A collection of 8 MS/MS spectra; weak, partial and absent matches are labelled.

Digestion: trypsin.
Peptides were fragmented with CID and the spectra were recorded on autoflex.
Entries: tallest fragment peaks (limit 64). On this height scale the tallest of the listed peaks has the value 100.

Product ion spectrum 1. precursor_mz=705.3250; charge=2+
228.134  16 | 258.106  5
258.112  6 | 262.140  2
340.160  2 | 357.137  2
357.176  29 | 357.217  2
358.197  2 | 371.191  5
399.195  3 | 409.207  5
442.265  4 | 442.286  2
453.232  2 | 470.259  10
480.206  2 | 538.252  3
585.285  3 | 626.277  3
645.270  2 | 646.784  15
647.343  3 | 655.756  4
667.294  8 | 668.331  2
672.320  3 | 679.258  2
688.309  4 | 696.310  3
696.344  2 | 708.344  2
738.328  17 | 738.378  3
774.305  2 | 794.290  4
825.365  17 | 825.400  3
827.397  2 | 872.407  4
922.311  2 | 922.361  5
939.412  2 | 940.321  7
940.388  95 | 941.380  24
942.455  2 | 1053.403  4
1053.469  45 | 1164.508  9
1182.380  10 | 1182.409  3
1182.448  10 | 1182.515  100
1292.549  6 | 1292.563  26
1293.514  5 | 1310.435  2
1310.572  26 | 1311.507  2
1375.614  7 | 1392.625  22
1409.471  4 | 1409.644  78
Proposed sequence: VQEIN[+0.9840]SAEEFDK
Chance of being right: 99%
Chemical formula: C60H92N14O25; Backbone bonds with an ion: 10 of 11; Neutral mass: 1408.635 Da
Peak labels:
228.134  16 <b2> | 258.106  5 <internal QE>
258.112  6 <n/a> | 262.140  2 <y2>
340.160  2 <n/a> | 357.137  2 <n/a>
357.176  29 <b3> | 357.217  2 <n/a>
358.197  2 <n/a> | 371.191  5 <internal QEI>
399.195  3 <n/a> | 409.207  5 <y3>
442.265  4 <a4> | 442.286  2 <n/a>
453.232  2 <b4-NH3> | 470.259  10 <b4>
480.206  2 <n/a> | 538.252  3 <y4>
585.285  3 <b5> | 626.277  3 <n/a>
645.270  2 <n/a> | 646.784  15 <y11-H2O(2+)>
647.343  3 <n/a> | 655.756  4 <n/a>
667.294  8 <y5> | 668.331  2 <n/a>
672.320  3 <b6> | 679.258  2 <n/a>
688.309  4 <n/a> | 696.310  3 <n/a>
696.344  2 <n/a> | 708.344  2 <n/a>
738.328  17 <y6> | 738.378  3 <n/a>
774.305  2 <n/a> | 794.290  4 <n/a>
825.365  17 <y7> | 825.400  3 <n/a>
827.397  2 <n/a> | 872.407  4 <b8>
922.311  2 <n/a> | 922.361  5 <n/a>
939.412  2 <n/a> | 940.321  7 <n/a>
940.388  95 <y8> | 941.380  24 <n/a>
942.455  2 <n/a> | 1053.403  4 <n/a>
1053.469  45 <y9> | 1164.508  9 <y10-H2O>
1182.380  10 <n/a> | 1182.409  3 <n/a>
1182.448  10 <n/a> | 1182.515  100 <y10>
1292.549  6 <n/a> | 1292.563  26 <y11-H2O>
1293.514  5 <n/a> | 1310.435  2 <n/a>
1310.572  26 <y11> | 1311.507  2 <n/a>
1375.614  7 <n/a> | 1392.625  22 <n/a>
1409.471  4 <n/a> | 1409.644  78 <prec>

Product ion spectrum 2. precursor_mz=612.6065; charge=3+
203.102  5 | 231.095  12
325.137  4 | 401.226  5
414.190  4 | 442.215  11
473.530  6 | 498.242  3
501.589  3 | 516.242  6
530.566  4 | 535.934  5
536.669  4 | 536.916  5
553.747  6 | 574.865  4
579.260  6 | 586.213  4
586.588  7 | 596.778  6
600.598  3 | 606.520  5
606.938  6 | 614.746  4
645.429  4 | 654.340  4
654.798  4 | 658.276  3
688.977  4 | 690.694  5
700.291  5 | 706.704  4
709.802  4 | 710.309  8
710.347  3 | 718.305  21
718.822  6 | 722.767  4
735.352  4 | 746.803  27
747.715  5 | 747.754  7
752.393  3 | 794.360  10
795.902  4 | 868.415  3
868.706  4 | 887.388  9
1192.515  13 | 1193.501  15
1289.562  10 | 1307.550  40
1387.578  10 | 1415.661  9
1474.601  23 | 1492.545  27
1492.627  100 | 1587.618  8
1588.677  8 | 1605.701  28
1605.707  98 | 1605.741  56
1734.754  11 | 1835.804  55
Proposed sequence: TEIGQDSAFGNHHAAHGS
Chance of being right: 90%
Chemical formula: C76H110N26O28; Backbone bonds with an ion: 8 of 17; Neutral mass: 1834.798 Da; Peptide ends: one end was not made by the enzyme
Peak labels:
203.102  5 <a2> | 231.095  12 <b2>
325.137  4 <n/a> | 401.226  5 <n/a>
414.190  4 <n/a> | 442.215  11 <n/a>
473.530  6 <n/a> | 498.242  3 <n/a>
501.589  3 <n/a> | 516.242  6 <n/a>
530.566  4 <n/a> | 535.934  5 <n/a>
536.669  4 <n/a> | 536.916  5 <n/a>
553.747  6 <n/a> | 574.865  4 <n/a>
579.260  6 <y6> | 586.213  4 <n/a>
586.588  7 <n/a> | 596.778  6 <n/a>
600.598  3 <n/a> | 606.520  5 <n/a>
606.938  6 <prec-NH3(3+)> | 614.746  4 <n/a>
645.429  4 <n/a> | 654.340  4 <n/a>
654.798  4 <n/a> | 658.276  3 <n/a>
688.977  4 <n/a> | 690.694  5 <n/a>
700.291  5 <n/a> | 706.704  4 <n/a>
709.802  4 <y14-NH3(2+)> | 710.309  8 <n/a>
710.347  3 <n/a> | 718.305  21 <y14(2+)>
718.822  6 <n/a> | 722.767  4 <n/a>
735.352  4 <n/a> | 746.803  27 <n/a>
747.715  5 <n/a> | 747.754  7 <n/a>
752.393  3 <n/a> | 794.360  10 <y16-H2O(2+)>
795.902  4 <n/a> | 868.415  3 <n/a>
868.706  4 <n/a> | 887.388  9 <y9>
1192.515  13 <y12> | 1193.501  15 <n/a>
1289.562  10 <n/a> | 1307.550  40 <y13>
1387.578  10 <n/a> | 1415.661  9 <n/a>
1474.601  23 <y15-H2O> | 1492.545  27 <n/a>
1492.627  100 <y15> | 1587.618  8 <n/a>
1588.677  8 <y16-NH3> | 1605.701  28 <n/a>
1605.707  98 <y16> | 1605.741  56 <n/a>
1734.754  11 <y17> | 1835.804  55 <prec>

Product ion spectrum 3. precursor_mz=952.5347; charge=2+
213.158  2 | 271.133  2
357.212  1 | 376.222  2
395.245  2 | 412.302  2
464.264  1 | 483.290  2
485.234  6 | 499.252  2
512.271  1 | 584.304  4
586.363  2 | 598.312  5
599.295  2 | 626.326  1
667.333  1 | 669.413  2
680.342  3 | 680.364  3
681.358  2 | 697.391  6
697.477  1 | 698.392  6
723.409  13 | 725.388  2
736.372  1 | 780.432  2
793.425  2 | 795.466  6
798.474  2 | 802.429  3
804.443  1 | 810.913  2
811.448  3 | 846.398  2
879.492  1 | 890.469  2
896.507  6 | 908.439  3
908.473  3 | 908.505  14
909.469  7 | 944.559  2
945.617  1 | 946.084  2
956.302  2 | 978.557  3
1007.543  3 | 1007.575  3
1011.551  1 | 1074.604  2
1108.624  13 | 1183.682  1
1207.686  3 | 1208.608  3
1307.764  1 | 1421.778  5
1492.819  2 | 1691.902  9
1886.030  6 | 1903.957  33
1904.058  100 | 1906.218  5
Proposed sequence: LVAQADVVTVNAPLHAGTK
Chance of being right: 99%
Chemical formula: C84H142N24O26; Backbone bonds with an ion: 11 of 18; Neutral mass: 1903.055 Da; Peptide ends: one end was not made by the enzyme
Peak labels:
213.158  2 <b2> | 271.133  2 <n/a>
357.212  1 <n/a> | 376.222  2 <y4>
395.245  2 <n/a> | 412.302  2 <n/a>
464.264  1 <n/a> | 483.290  2 <b5>
485.234  6 <n/a> | 499.252  2 <n/a>
512.271  1 <n/a> | 584.304  4 <n/a>
586.363  2 <n/a> | 598.312  5 <b6>
599.295  2 <n/a> | 626.326  1 <n/a>
667.333  1 <n/a> | 669.413  2 <n/a>
680.342  3 <n/a> | 680.364  3 <b7-NH3>
681.358  2 <n/a> | 697.391  6 <b7>
697.477  1 <n/a> | 698.392  6 <n/a>
723.409  13 <y7> | 725.388  2 <n/a>
736.372  1 <n/a> | 780.432  2 <n/a>
793.425  2 <n/a> | 795.466  6 <n/a>
798.474  2 <n/a> | 802.429  3 <y16-NH3(2+)>
804.443  1 <n/a> | 810.913  2 <n/a>
811.448  3 <n/a> | 846.398  2 <n/a>
879.492  1 <b18(2+)> | 890.469  2 <y9-H2O>
896.507  6 <n/a> | 908.439  3 <n/a>
908.473  3 <n/a> | 908.505  14 <y9>
909.469  7 <n/a> | 944.559  2 <n/a>
945.617  1 <n/a> | 946.084  2 <n/a>
956.302  2 <n/a> | 978.557  3 <b10-H2O>
1007.543  3 <n/a> | 1007.575  3 <y10>
1011.551  1 <n/a> | 1074.604  2 <n/a>
1108.624  13 <y11> | 1183.682  1 <n/a>
1207.686  3 <y12> | 1208.608  3 <n/a>
1307.764  1 <n/a> | 1421.778  5 <y14>
1492.819  2 <y15> | 1691.902  9 <y17>
1886.030  6 <n/a> | 1903.957  33 <n/a>
1904.058  100 <prec> | 1906.218  5 <n/a>

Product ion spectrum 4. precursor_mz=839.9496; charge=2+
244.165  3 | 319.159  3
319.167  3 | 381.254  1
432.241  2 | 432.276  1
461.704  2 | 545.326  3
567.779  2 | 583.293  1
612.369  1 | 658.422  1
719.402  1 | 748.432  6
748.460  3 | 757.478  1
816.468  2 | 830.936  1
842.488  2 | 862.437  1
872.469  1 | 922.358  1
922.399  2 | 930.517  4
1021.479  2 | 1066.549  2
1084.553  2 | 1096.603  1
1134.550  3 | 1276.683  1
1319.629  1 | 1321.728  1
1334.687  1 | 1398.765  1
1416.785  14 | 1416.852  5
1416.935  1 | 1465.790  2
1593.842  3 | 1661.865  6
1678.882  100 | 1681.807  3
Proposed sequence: not identified
Neutral mass: 1677.885 Da

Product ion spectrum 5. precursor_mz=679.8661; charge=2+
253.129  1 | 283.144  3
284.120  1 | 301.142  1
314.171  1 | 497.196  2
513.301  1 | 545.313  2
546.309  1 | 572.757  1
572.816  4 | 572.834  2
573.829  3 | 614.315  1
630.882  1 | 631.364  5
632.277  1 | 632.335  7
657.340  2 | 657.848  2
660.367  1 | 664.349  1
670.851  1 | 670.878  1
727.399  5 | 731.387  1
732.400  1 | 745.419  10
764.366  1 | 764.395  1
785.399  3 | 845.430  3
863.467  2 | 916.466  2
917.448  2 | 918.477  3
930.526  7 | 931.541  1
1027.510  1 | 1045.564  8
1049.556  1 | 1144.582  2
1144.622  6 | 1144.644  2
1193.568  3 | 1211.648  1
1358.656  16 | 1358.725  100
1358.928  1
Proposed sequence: VDVDK[+57.0215]LSEVAAR
Chance of being right: 75%
Neutral mass: 1357.718 Da
Peak labels:
253.129  1 <n/a> | 283.144  3 <n/a>
284.120  1 <n/a> | 301.142  1 <n/a>
314.171  1 <b3> | 497.196  2 <n/a>
513.301  1 <internal VDK[+57.0215]L> | 545.313  2 <n/a>
546.309  1 <n/a> | 572.757  1 <n/a>
572.816  4 <y10(2+)> | 572.834  2 <n/a>
573.829  3 <n/a> | 614.315  1 <b5>
630.882  1 <n/a> | 631.364  5 <n/a>
632.277  1 <n/a> | 632.335  7 <y6>
657.340  2 <n/a> | 657.848  2 <n/a>
660.367  1 <n/a> | 664.349  1 <n/a>
670.851  1 <n/a> | 670.878  1 <n/a>
727.399  5 <b6> | 731.387  1 <n/a>
732.400  1 <n/a> | 745.419  10 <y7>
764.366  1 <n/a> | 764.395  1 <n/a>
785.399  3 <n/a> | 845.430  3 <n/a>
863.467  2 <n/a> | 916.466  2 <n/a>
917.448  2 <n/a> | 918.477  3 <n/a>
930.526  7 <y8> | 931.541  1 <n/a>
1027.510  1 <n/a> | 1045.564  8 <y9>
1049.556  1 <n/a> | 1144.582  2 <n/a>
1144.622  6 <y10> | 1144.644  2 <n/a>
1193.568  3 <n/a> | 1211.648  1 <n/a>
1358.656  16 <n/a> | 1358.725  100 <prec>
1358.928  1 <n/a>

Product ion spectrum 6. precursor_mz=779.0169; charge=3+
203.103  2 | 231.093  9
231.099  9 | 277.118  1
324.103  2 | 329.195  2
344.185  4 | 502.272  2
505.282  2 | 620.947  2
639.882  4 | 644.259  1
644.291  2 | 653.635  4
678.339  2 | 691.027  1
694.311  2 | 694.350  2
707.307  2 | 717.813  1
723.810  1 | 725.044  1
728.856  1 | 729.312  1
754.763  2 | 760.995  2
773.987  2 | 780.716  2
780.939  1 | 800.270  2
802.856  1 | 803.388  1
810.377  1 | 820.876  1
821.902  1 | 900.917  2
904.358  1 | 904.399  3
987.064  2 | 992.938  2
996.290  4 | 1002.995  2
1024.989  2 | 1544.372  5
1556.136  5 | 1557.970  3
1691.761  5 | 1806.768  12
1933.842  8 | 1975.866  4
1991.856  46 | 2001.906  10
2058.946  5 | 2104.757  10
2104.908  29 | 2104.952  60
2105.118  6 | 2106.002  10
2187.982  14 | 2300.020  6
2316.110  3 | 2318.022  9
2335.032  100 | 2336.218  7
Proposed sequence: TEIGQDSAFGNHHAAHGSALGEE
Chance of being right: 40%
Neutral mass: 2334.029 Da
Peak labels:
203.103  2 <a2> | 231.093  9 <n/a>
231.099  9 <b2> | 277.118  1 <n/a>
324.103  2 <n/a> | 329.195  2 <n/a>
344.185  4 <b3> | 502.272  2 <n/a>
505.282  2 <n/a> | 620.947  2 <n/a>
639.882  4 <n/a> | 644.259  1 <n/a>
644.291  2 <b6> | 653.635  4 <n/a>
678.339  2 <n/a> | 691.027  1 <n/a>
694.311  2 <n/a> | 694.350  2 <n/a>
707.307  2 <n/a> | 717.813  1 <n/a>
723.810  1 <n/a> | 725.044  1 <n/a>
728.856  1 <n/a> | 729.312  1 <n/a>
754.763  2 <n/a> | 760.995  2 <n/a>
773.987  2 <n/a> | 780.716  2 <n/a>
780.939  1 <n/a> | 800.270  2 <n/a>
802.856  1 <y16(2+)> | 803.388  1 <n/a>
810.377  1 <n/a> | 820.876  1 <n/a>
821.902  1 <n/a> | 900.917  2 <n/a>
904.358  1 <n/a> | 904.399  3 <n/a>
987.064  2 <n/a> | 992.938  2 <b20-NH3(2+)>
996.290  4 <n/a> | 1002.995  2 <n/a>
1024.989  2 <n/a> | 1544.372  5 <n/a>
1556.136  5 <n/a> | 1557.970  3 <n/a>
1691.761  5 <y17> | 1806.768  12 <y18>
1933.842  8 <n/a> | 1975.866  4 <n/a>
1991.856  46 <y20> | 2001.906  10 <b20>
2058.946  5 <b21> | 2104.757  10 <n/a>
2104.908  29 <n/a> | 2104.952  60 <y21>
2105.118  6 <n/a> | 2106.002  10 <n/a>
2187.982  14 <b22> | 2300.020  6 <n/a>
2316.110  3 <n/a> | 2318.022  9 <n/a>
2335.032  100 <prec> | 2336.218  7 <n/a>

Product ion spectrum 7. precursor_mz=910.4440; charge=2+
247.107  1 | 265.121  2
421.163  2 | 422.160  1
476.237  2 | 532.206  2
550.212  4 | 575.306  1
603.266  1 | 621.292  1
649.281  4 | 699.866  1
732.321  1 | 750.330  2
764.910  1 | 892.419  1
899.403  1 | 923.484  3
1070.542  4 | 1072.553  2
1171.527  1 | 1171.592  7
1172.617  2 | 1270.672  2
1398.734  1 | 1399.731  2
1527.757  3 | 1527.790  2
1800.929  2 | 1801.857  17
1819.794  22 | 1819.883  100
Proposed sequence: EYEQVTFYK[+57.0215]VDVDK
Chance of being right: 70%
Neutral mass: 1818.873 Da
Peak labels:
247.107  1 <n/a> | 265.121  2 <a2>
421.163  2 <n/a> | 422.160  1 <b3>
476.237  2 <y4> | 532.206  2 <b4-H2O>
550.212  4 <b4> | 575.306  1 <y5>
603.266  1 <n/a> | 621.292  1 <a5>
649.281  4 <b5> | 699.866  1 <y11(2+)>
732.321  1 <b6-H2O> | 750.330  2 <b6>
764.910  1 <n/a> | 892.419  1 <n/a>
899.403  1 <n/a> | 923.484  3 <y7>
1070.542  4 <y8> | 1072.553  2 <n/a>
1171.527  1 <n/a> | 1171.592  7 <y9>
1172.617  2 <n/a> | 1270.672  2 <y10>
1398.734  1 <y11> | 1399.731  2 <y11 iso1>
1527.757  3 <y12> | 1527.790  2 <n/a>
1800.929  2 <n/a> | 1801.857  17 <n/a>
1819.794  22 <n/a> | 1819.883  100 <prec>

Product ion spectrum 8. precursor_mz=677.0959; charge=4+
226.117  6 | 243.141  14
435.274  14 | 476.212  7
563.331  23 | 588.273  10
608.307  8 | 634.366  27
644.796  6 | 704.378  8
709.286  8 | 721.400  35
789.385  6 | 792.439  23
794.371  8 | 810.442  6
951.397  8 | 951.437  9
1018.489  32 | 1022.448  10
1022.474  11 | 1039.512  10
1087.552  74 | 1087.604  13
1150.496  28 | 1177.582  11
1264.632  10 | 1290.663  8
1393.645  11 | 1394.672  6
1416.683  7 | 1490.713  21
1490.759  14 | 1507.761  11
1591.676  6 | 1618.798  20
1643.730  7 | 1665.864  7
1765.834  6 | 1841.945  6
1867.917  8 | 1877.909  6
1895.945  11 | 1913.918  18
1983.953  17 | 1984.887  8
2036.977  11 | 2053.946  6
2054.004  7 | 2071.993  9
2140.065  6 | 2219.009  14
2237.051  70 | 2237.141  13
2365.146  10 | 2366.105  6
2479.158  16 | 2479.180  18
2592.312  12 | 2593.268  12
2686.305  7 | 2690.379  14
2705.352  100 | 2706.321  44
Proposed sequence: no peptide assigned
Neutral mass: 2704.354 Da